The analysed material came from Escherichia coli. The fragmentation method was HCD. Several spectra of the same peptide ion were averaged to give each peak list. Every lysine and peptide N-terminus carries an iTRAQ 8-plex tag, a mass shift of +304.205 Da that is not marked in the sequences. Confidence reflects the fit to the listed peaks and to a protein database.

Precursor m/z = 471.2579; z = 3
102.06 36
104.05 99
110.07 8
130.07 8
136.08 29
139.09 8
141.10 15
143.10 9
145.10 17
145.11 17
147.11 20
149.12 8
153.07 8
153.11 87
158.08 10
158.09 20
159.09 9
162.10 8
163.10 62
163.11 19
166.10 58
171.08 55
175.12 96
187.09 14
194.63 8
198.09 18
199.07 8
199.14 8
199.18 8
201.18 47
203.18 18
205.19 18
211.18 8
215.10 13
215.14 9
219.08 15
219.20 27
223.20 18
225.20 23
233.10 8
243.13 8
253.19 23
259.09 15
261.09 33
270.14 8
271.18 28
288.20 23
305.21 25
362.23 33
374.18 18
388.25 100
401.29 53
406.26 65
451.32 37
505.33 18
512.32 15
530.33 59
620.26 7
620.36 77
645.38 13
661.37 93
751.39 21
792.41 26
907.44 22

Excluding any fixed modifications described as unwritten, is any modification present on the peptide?
Yes, it is modified: deamidation on N3.

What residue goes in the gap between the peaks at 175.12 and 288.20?
The spacing comes out at 113.08. That corresponds to leucine or isoleucine (L/I), residue mass 113.08.

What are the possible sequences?
TVN[Deamidated]MMELIR (confidence 0.99)

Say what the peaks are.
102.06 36 immonium E
104.05 99 immonium M
110.07 8 ?
130.07 8 ?
136.08 29 ?
139.09 8 ?
141.10 15 ?
143.10 9 ?
145.10 17 ?
145.11 17 ?
147.11 20 ?
149.12 8 ?
153.07 8 ?
153.11 87 ?
158.08 10 ?
158.09 20 y1-17
159.09 9 ?
162.10 8 ?
163.10 62 ?
163.11 19 ?
166.10 58 ?
171.08 55 ?
175.12 96 y1
187.09 14 ?
194.63 8 ?
198.09 18 ?
199.07 8 ?
199.14 8 ?
199.18 8 ?
201.18 47 ?
203.18 18 ?
205.19 18 ?
211.18 8 ?
215.10 13 ?
215.14 9 ?
219.08 15 ?
219.20 27 ?
223.20 18 ?
225.20 23 ?
233.10 8 ?
243.13 8 ?
253.19 23 ?
259.09 15 ?
261.09 33 ?
270.14 8 ?
271.18 28 y2-17
288.20 23 y2
305.21 25 cleaved tag
362.23 33 ?
374.18 18 int. MEL
388.25 100 ?
401.29 53 y3
406.26 65 b1
451.32 37 ?
505.33 18 b2
512.32 15 y4-18
530.33 59 y4
620.26 7 ?
620.36 77 b3
645.38 13 ?
661.37 93 y5
751.39 21 b4
792.41 26 y6
907.44 22 y7

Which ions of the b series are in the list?
b1, b2, b3 and b4.